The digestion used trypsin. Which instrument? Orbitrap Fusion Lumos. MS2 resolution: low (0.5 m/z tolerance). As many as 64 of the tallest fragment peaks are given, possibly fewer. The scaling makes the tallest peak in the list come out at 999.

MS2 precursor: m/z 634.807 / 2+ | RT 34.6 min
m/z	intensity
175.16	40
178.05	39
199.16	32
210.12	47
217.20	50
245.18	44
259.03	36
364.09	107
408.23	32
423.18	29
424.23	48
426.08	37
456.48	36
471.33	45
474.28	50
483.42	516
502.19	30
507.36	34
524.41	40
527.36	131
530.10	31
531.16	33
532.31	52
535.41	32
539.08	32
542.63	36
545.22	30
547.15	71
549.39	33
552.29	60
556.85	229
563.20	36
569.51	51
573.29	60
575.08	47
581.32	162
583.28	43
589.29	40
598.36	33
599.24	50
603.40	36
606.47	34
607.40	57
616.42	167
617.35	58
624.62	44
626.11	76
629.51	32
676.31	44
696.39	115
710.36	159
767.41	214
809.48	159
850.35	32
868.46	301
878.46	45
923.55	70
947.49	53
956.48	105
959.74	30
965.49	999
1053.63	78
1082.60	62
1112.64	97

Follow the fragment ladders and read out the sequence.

The precursor's neutral mass is 1267.599 Da, given m/z 634.807 and charge 2+.

y series, C-terminal end first, starting from the mass of water plus a proton (19.018):
y1 175.16: +156.14 = R
y3 524.41: +349.25 = a gap that fits W + Y (order open)
y4 581.32: +56.91 = G
y5 696.39: +115.07 = D
y6 767.41: +71.02 = A
y7 868.46: +101.05 = T
y8 965.49: +97.03 = P
y9 1112.64: +147.15 = F
Mass difference, last y ion to MH+: 155.97 = a gap that fits R, or G + V (order open)

What the steps support is [155.97 Da]FPTADG[349.25 Da]R; they leave the rest open.

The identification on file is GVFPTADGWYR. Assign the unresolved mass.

155.97 Da is GV, whose residues add up to 156.090.
349.25 Da is WY, whose residues add up to 349.143.
The whole peptide comes to 1267.599 Da, against 1267.599 measured.

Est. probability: 99%
Peak labels:
| m/z | ion |
|---|---|
| 175.16 | y(1) |
| 483.42 | y(8) 2+ |
| 507.36 | y(3)-NH3 |
| 524.41 | y(3) |
| 556.85 | y(9) 2+ |
| 573.29 | b(6) |
| 581.32 | y(4) |
| 696.39 | y(5) |
| 767.41 | y(6) |
| 850.35 | y(7)-H2O |
| 868.46 | y(7) |
| 947.49 | y(8)-H2O |
| 965.49 | y(8) |
| 1112.64 | y(9) |